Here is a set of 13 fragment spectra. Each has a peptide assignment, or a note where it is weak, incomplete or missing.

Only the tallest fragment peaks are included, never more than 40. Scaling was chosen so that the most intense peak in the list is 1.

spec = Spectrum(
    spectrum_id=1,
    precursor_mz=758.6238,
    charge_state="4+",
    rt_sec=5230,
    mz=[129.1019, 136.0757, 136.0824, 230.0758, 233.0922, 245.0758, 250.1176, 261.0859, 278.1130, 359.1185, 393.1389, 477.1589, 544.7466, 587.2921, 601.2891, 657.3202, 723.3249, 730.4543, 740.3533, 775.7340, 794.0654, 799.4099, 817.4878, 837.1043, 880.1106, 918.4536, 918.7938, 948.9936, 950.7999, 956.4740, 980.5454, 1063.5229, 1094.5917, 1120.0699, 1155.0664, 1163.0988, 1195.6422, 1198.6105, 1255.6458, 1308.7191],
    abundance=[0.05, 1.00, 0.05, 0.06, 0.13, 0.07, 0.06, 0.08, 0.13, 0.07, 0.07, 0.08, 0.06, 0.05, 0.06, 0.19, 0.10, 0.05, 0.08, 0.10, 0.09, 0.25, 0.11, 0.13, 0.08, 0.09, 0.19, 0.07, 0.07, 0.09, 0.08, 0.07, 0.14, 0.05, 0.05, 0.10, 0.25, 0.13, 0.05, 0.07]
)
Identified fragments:
730.4543	y6
817.4878	y7
980.5454	y8
1094.5917	y9
1195.6422	y10
1308.7191	y11
1163.0988	y19(2+)
775.7340	y19(3+)
1198.6105	y20(2+)
799.4099	y20(3+)
837.1043	y21(3+)
880.1106	y22(3+)
918.4536	y23(3+)
956.4740	y24(3+)
278.1130	b2
393.1389	b3
129.1019	y1-18
261.0859	b2-17
250.1176	a2
230.0758	internal ND
245.0758	internal DE
359.1185	internal NDE
136.0757	imm Y
918.7938	y23(3+)+i
Suggested sequence: YNDELASLNDRYMHLTNYSINRLSK at M+1
Posterior probability: 80%
Could also be: YNDELASLN(+0.98)DRYMHLTNYSINRLSK [15%]
Either deamidation, or the instrument picked a heavier isotope.

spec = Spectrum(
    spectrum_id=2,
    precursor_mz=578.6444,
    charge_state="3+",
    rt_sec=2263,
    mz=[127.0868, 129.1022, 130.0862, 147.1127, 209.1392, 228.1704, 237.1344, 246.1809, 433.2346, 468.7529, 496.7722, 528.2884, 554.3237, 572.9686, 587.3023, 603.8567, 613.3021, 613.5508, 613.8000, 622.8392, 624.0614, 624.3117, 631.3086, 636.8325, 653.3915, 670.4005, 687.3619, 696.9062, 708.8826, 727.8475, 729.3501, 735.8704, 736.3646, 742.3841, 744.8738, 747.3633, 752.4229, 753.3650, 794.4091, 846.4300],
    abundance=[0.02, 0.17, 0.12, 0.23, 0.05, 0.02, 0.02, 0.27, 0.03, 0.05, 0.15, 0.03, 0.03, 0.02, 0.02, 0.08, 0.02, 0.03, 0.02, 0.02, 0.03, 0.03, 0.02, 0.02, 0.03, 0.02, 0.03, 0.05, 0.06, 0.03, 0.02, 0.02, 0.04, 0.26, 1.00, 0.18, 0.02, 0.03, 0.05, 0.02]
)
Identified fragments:
147.1127	y1
246.1809	y2
496.7722	y9(2+)
528.2884	b4
742.3841	b6
587.3023	b10(2+)
636.8325	b11(2+)
687.3619	b12(2+)
744.8738	b13(2+)
794.4091	b14(2+)
129.1022	y1-18
130.0862	y1-17
228.1704	y2-18
735.8704	b13-18(2+)
736.3646	b13-17(2+)
572.9686	prec-17(3+)
Suggested sequence: (+57.02)-RSNLVDSRTSVTDVK
Posterior probability: 60%

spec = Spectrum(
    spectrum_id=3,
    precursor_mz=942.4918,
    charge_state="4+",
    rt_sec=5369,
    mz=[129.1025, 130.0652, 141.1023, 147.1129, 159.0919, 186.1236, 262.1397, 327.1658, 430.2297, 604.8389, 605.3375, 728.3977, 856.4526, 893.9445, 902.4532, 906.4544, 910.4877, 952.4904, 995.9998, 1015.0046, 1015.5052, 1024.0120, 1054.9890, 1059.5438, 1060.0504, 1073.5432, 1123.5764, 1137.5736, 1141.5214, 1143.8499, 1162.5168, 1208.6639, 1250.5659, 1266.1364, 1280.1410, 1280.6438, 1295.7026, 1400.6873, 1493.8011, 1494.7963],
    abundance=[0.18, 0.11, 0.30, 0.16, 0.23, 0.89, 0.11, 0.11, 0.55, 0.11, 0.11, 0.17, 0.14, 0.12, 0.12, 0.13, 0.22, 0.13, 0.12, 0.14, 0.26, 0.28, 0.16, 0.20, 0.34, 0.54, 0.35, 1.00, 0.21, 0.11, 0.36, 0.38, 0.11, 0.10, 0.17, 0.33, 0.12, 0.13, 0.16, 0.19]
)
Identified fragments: no ion series assigned
Suggested sequence: no peptide assigned

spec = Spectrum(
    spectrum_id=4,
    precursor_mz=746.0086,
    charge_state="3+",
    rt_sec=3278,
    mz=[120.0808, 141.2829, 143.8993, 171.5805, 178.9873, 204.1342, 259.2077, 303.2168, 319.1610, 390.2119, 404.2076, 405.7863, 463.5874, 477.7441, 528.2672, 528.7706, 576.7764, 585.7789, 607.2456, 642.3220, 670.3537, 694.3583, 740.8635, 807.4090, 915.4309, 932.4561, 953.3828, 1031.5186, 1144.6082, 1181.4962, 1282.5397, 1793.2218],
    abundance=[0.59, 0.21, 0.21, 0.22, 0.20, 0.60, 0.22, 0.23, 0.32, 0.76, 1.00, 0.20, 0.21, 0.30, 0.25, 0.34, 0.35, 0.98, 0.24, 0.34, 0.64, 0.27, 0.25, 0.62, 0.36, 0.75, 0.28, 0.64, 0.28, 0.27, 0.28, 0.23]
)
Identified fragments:
204.1342	y2
319.1610	y3
607.2456	y5
953.3828	y8
1181.4962	y10
1282.5397	y11
670.3537	b6
807.4090	b7
404.2076	b7(2+)
477.7441	b8(2+)
528.2672	b9(2+)
585.7789	b10(2+)
642.3220	b11(2+)
576.7764	b10-18(2+)
740.8635	b13-18(2+)
120.0808	imm F
Suggested sequence: IAREAEHFTDLSQMQC(+57.02)N(+0.98)GK
Posterior probability: 99%

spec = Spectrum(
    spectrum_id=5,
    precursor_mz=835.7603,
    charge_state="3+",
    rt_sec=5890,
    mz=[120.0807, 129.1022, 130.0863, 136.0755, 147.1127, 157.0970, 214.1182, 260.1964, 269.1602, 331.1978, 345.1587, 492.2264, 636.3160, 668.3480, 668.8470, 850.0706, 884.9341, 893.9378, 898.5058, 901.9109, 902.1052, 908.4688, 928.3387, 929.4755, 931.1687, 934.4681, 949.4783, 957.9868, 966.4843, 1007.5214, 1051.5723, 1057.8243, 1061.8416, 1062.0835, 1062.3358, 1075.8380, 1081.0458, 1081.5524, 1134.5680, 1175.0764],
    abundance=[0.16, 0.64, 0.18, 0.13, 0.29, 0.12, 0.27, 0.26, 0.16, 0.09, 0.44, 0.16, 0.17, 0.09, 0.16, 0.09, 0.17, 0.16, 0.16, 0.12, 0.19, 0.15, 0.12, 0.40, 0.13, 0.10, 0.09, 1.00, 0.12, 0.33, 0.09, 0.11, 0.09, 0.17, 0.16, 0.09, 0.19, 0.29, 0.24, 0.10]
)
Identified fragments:
147.1127	y1
929.4755	y16(2+)
957.9868	y17(2+)
1007.5214	y18(2+)
1081.0458	y19(2+)
1175.0764	y21(2+)
157.0970	b1
214.1182	b2
345.1587	b3
492.2264	b4
130.0863	y1-17
949.4783	y17-17(2+)
129.1022	a1
120.0807	imm F
136.0755	imm Y
1081.5524	y19(2+)+i
Suggested sequence: (+43.01)-LGMFVGPPELPTGYRARTQEDK
Posterior probability: 40%

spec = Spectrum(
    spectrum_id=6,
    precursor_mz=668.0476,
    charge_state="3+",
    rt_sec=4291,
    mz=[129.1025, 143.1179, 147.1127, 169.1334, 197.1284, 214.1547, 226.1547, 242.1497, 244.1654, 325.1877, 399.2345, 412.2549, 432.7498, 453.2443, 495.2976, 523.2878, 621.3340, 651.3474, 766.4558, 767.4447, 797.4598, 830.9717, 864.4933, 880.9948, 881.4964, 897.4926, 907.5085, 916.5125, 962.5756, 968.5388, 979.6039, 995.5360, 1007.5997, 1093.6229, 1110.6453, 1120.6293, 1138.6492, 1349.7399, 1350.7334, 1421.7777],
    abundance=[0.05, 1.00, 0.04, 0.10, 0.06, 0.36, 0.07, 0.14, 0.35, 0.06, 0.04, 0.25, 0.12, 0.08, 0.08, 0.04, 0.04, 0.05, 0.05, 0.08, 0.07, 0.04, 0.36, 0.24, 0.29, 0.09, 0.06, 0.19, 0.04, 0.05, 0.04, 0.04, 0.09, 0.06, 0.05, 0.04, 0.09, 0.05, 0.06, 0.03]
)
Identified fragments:
147.1127	y1
244.1654	y2
412.2549	y4
767.4447	y7
864.4933	y8
432.7498	y8(2+)
995.5360	y9
880.9948	y16(2+)
916.5125	y17(2+)
242.1497	b2
797.4598	b7
399.2345	b7(2+)
1007.5997	b9
1138.6492	b10
129.1025	y1-18
226.1547	y2-18
523.2878	y5-17
651.3474	y6-17
907.5085	y17-18(2+)
325.1877	b3-18
453.2443	b4-18
495.2976	b9-18(2+)
1120.6293	b10-18
143.1179	a1
214.1547	a2
979.6039	a9
1110.6453	a10
169.1334	internal PV-28
197.1284	internal PV
621.3340	internal PVQQPA
881.4964	y16(2+)+i
Suggested sequence: (+57.02)-LATQLRGPLMPVQQPAPK
Posterior probability: 85%

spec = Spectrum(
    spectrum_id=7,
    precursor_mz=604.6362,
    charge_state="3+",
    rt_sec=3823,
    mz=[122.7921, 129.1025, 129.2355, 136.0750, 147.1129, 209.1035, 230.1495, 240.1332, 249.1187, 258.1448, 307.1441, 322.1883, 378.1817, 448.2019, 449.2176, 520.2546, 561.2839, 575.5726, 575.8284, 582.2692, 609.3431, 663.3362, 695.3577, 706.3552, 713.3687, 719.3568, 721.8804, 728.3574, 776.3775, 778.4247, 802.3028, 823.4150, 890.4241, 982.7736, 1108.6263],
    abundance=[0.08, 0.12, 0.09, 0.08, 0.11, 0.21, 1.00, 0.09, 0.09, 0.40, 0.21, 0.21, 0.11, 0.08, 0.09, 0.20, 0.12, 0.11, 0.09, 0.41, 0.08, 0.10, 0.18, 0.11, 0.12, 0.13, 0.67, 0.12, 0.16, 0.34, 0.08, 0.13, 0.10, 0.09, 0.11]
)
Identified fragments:
147.1129	y1
448.2019	y3
561.2839	y4
719.3568	y6
776.3775	y7
890.4241	y8
209.1035	b2
322.1883	b3
582.2692	b5
695.3577	b6
823.4150	b7
129.1025	y1-18
Suggested sequence: AHIMEIQVNGGTIE(+57.02)DK
Posterior probability: 45%
Could also be: AHIMEIQVNGGTIED(+57.02)K [30%]
Same sequence; the site is what is uncertain.

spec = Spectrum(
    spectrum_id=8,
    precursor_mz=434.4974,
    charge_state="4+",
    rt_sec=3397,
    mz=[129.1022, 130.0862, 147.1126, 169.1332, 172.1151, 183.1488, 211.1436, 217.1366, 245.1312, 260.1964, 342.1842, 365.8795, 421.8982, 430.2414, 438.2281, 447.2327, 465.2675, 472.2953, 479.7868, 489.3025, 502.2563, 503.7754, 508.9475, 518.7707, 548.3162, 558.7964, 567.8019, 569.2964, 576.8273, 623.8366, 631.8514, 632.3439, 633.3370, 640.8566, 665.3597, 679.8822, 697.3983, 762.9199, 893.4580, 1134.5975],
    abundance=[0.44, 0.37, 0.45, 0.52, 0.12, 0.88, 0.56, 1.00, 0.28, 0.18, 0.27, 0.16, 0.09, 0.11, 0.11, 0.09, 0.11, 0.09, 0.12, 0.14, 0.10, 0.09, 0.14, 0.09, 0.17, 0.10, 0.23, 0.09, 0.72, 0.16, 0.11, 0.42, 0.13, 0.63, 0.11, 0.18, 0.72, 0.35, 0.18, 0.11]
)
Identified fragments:
147.1126	y1
260.1964	y2
489.3025	y4
479.7868	y8(2+)
548.3162	y9(2+)
365.8795	y9(3+)
576.8273	y10(2+)
640.8566	y11(2+)
697.3983	y12(2+)
465.2675	y12(3+)
762.9199	y13(2+)
508.9475	y13(3+)
211.1436	b2
342.1842	b3
623.8366	b11(2+)
129.1022	y1-18
130.0862	y1-17
631.8514	y11-18(2+)
632.3439	y11-17(2+)
665.3597	b12-18(2+)
183.1488	a2
430.2414	prec-17(4+)
217.1366	internal LM-28
245.1312	internal LM
Suggested sequence: PLMLQGHERAITQIK
Posterior probability: 99%

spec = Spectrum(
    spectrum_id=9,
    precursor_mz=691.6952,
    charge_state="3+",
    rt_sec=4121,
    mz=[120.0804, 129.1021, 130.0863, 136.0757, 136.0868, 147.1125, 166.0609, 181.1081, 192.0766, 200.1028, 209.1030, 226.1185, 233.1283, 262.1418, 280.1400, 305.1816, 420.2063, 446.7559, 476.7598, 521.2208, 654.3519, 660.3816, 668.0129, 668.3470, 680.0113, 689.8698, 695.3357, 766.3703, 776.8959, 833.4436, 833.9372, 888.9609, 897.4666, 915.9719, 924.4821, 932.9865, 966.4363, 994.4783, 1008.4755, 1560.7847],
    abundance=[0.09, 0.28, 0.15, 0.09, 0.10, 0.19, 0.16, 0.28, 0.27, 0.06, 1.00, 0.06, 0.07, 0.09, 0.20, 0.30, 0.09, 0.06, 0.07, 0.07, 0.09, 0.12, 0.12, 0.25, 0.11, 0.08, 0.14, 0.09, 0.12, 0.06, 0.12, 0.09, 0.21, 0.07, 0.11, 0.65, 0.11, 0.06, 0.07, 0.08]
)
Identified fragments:
147.1125	y1
305.1816	y3
420.2063	y4
695.3357	y6
766.3703	y7
1008.4755	y9
776.8959	y13(2+)
833.4436	y14(2+)
897.4666	y15(2+)
932.9865	y16(2+)
668.0129	y17(3+)
209.1030	b2
280.1400	b3
668.3470	b6
476.7598	b8(2+)
654.3519	b11(2+)
689.8698	b12(2+)
129.1021	y1-18
130.0863	y1-17
888.9609	y15-17(2+)
181.1081	a2
200.1028	internal AQ
120.0804	imm F
Suggested sequence: AHAQIFRQINQAFQN(+0.98)GTK
Posterior probability: 99%

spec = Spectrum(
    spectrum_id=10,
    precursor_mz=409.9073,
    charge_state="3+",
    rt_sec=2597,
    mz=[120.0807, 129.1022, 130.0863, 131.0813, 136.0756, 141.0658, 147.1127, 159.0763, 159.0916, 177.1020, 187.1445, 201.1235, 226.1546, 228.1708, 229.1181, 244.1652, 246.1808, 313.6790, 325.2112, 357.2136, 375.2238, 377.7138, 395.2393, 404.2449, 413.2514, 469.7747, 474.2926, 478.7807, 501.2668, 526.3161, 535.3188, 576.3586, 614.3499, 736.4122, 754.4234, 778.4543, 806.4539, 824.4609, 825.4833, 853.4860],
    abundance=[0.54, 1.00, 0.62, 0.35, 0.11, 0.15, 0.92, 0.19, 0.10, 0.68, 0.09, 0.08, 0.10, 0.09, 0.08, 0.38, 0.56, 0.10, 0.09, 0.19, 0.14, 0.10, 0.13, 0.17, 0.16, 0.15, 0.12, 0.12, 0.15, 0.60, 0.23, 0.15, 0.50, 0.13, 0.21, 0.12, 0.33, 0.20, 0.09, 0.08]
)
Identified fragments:
147.1127	y1
246.1808	y2
375.2238	y3
474.2926	y4
478.7807	y9(2+)
535.3188	y10(2+)
159.0763	b2
754.4234	b8
377.7138	b8(2+)
853.4860	b9
129.1022	y1-18
130.0863	y1-17
228.1708	y2-18
357.2136	y3-18
313.6790	y6-18(2+)
469.7747	y9-18(2+)
526.3161	y10-18(2+)
141.0658	b2-18
736.4122	b8-18
131.0813	a2
244.1652	a3
201.1235	internal VE-28
229.1181	internal VE
Suggested sequence: GTLRVGST(-18.01)VEVK
Posterior probability: 50%
Could also be: GTLRVGS(-18.01)TVEVK [35%]
Same sequence; the site is what is uncertain.

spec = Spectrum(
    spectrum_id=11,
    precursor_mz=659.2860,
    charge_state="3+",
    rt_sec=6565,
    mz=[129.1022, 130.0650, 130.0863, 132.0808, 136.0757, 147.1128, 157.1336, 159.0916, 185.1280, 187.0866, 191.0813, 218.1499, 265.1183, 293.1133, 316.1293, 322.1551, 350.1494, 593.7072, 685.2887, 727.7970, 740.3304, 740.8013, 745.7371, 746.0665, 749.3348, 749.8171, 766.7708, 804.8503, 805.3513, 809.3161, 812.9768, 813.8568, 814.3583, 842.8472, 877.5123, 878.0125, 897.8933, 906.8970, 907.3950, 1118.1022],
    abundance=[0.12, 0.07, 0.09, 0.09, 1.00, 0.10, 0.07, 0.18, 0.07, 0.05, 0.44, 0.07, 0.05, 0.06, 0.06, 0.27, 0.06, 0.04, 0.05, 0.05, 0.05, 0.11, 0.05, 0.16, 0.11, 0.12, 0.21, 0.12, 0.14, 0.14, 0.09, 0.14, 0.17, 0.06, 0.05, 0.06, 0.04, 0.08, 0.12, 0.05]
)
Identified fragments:
147.1128	y1
218.1499	y2
749.3348	y12(2+)
813.8568	y13(2+)
906.8970	y14(2+)
350.1494	b2
129.1022	y1-18
130.0863	y1-17
740.3304	y12-18(2+)
804.8503	y13-18(2+)
897.8933	y14-18(2+)
322.1551	a2
157.1336	internal IA-28
185.1280	internal IA
265.1183	internal EY-28
293.1133	internal EY
316.1293	internal WE
136.0757	imm Y
159.0916	imm W
805.3513	y13-18(2+)+i
814.3583	y13(2+)+i
907.3950	y14(2+)+i
Suggested sequence: YWEYVYEDTMNLIAK with a calcium ion in place of two protons (+37.947 Da) (unlocalised)
Posterior probability: 40%

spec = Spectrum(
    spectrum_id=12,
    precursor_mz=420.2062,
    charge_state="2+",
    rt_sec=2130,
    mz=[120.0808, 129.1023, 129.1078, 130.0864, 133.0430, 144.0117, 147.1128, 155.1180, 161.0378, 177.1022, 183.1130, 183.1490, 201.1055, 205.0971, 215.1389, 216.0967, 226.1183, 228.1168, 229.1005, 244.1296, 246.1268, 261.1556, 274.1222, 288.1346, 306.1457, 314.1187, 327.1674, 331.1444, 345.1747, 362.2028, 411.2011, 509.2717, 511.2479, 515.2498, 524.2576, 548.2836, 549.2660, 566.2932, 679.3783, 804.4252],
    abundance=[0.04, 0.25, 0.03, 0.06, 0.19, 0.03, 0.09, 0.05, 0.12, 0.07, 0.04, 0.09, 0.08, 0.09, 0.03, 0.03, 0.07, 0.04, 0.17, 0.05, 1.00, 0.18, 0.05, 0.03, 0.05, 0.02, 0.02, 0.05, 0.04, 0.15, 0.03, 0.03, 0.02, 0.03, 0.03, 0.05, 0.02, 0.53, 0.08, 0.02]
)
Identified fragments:
147.1128	y1
261.1556	y2
362.2028	y3
509.2717	y4
566.2932	y5
679.3783	y6
274.1222	b2
331.1444	b3
129.1023	y1-18
130.0864	y1-17
244.1296	y2-17
345.1747	y3-17
548.2836	y5-18
549.2660	y5-17
133.0430	a1
246.1268	a2
411.2011	prec-18(2+)
177.1022	internal GF-28
205.0971	internal GF
216.0967	internal TN
288.1346	internal GFT-18
306.1457	internal GFT
120.0808	imm F
Suggested sequence: C(+57.02)IGFTNK
Posterior probability: 99%

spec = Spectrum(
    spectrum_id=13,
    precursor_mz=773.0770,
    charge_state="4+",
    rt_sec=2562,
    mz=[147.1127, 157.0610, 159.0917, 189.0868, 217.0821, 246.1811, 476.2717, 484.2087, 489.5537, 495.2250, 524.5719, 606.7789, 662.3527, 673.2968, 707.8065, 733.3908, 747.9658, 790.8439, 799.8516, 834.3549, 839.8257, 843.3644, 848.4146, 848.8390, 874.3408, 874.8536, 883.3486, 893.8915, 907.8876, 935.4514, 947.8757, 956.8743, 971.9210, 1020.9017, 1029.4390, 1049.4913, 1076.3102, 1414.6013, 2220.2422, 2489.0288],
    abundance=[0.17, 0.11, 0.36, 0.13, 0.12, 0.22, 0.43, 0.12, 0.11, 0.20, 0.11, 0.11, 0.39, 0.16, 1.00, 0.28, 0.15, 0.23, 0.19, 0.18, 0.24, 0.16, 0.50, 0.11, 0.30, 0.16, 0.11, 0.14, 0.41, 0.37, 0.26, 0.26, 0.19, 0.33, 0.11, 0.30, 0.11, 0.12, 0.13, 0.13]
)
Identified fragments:
147.1127	y1
246.1811	y2
476.2717	y4
662.3527	y5
733.3908	y6
848.4146	y7
935.4514	y8
1049.4913	y9
673.2968	b12(2+)
848.8390	b15(2+)
956.8743	b17(2+)
1020.9017	b18(2+)
747.9658	b20(3+)
1414.6013	b13-98
707.8065	b13-98(2+)
799.8516	b15-98(2+)
839.8257	b15-18(2+)
843.3644	b16-98(2+)
883.3486	b16-18(2+)
907.8876	b17-98(2+)
947.8757	b17-18(2+)
971.9210	b18-98(2+)
189.0868	internal SE-28
217.0821	internal SE
159.0917	imm W
Suggested sequence: SDSQNERRSGNNS(+79.97)PSSEQNSDAWTEVK
Posterior probability: 95%

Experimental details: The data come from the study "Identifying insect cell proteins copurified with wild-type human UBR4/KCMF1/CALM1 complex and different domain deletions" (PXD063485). Sample species: Trichoplusia ni. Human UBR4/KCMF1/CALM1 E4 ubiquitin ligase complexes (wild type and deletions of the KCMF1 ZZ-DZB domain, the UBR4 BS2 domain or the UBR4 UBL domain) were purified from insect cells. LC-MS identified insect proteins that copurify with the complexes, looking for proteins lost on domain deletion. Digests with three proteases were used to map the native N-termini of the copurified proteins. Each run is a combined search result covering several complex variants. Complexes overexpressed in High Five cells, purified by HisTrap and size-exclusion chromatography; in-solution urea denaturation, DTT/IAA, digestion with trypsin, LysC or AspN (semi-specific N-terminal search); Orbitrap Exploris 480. Conditions of this sample: strain: High Five cells; material: purified recombinant human UBR4/KCMF1/CALM1 complex with copurified insect proteins; extract: HisTrap affinity and size-exclusion purification. The proteins had been digested by trypsin. Fragment spectra were generated by HCD and measured on Orbitrap Exploris 480.